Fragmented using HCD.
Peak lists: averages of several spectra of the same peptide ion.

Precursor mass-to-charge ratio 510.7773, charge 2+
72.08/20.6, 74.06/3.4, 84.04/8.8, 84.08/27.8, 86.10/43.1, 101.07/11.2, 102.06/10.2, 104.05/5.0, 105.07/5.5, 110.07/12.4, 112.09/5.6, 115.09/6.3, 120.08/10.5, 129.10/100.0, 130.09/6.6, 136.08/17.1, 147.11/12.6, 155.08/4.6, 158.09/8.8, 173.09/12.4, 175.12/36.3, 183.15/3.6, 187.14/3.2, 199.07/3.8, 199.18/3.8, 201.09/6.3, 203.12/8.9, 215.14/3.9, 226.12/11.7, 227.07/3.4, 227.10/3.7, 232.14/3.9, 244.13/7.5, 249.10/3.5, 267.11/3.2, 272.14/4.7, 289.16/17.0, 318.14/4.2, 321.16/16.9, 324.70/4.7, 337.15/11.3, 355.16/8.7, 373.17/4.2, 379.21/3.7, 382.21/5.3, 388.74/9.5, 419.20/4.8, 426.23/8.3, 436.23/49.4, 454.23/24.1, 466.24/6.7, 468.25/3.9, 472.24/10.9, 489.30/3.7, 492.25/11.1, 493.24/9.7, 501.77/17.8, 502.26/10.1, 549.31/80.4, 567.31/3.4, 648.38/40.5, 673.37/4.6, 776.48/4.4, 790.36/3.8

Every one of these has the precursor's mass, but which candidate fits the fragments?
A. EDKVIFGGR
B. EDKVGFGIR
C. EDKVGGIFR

A

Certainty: 99%
Matched peaks:
549.31	y5
436.23	y4
86.10	imm(L/I)
648.38	y6
175.12	y1
84.08	imm(K-NH3)
454.23	b4-H2O
72.08	imm(V)
501.77	p-H2O^2
289.16	y3
472.24	b4
120.08	imm(F)
102.06	a1
502.26	p-NH3^2
388.74	y7^2
158.09	y1-NH3
84.04	imm(E-H2O)
355.16	b3-H2O
244.13	DK internal
112.09	imm(R-NH3)
419.20	y4-NH3
272.14	y3-NH3
776.48	y7
373.17	b3
232.14	y2
567.31	b5-H2O
227.07	b2-H2O